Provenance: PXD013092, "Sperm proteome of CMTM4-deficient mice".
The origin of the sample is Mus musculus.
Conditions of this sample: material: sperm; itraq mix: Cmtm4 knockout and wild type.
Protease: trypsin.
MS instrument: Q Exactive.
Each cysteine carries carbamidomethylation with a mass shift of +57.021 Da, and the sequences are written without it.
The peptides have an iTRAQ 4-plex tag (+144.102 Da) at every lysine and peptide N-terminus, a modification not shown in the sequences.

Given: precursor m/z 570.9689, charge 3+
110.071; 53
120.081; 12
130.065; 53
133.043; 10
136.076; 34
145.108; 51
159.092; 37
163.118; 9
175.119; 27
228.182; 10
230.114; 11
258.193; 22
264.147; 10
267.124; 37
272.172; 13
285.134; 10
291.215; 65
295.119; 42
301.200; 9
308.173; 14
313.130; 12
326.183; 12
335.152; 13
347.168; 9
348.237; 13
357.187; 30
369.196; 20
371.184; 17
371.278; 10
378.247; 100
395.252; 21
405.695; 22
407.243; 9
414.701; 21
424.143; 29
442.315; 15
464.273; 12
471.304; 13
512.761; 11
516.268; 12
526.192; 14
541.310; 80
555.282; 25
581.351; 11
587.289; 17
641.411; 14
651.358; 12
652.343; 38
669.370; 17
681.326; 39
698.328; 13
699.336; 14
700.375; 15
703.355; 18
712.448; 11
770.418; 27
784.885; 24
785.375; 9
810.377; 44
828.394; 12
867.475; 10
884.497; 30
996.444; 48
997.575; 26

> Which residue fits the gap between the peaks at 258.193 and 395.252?
The distance between the peaks is 137.059, which fits the residue mass of histidine (H), 137.059.

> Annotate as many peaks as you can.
{"291.215": "y1 +K", "378.247": "y2 +S", "541.310": "y3 +Y", "669.370": "y4 +Q", "770.418": "y5 +T", "258.193": "b1 +L", "395.252": "b2 +H", "555.282": "b3 +C", "371.184": "b4^2 +W", "828.394": "b5 +S", "414.701": "b5^2", "651.358": "y4-H2O", "652.343": "y4-NH3", "326.183": "y4-H2O^2", "810.377": "b5-H2O", "405.695": "b5-H2O^2", "512.761": "b7-H2O^2", "230.114": "int. TQ", "110.071": "immonium H", "133.043": "immonium C(cam)", "136.076": "immonium Y", "159.092": "immonium W", "145.108": "intact tag"}

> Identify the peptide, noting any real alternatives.
LHCWSLTQYSK
ID confidence: near certain, 99%
Runners-up: none close

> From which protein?
Glycogenin-1 (Gyg1, Q9R062), residues 87 to 97.

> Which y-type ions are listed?
y1, y2, y3, y4 and y5.

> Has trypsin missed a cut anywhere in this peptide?
No missed cleavages.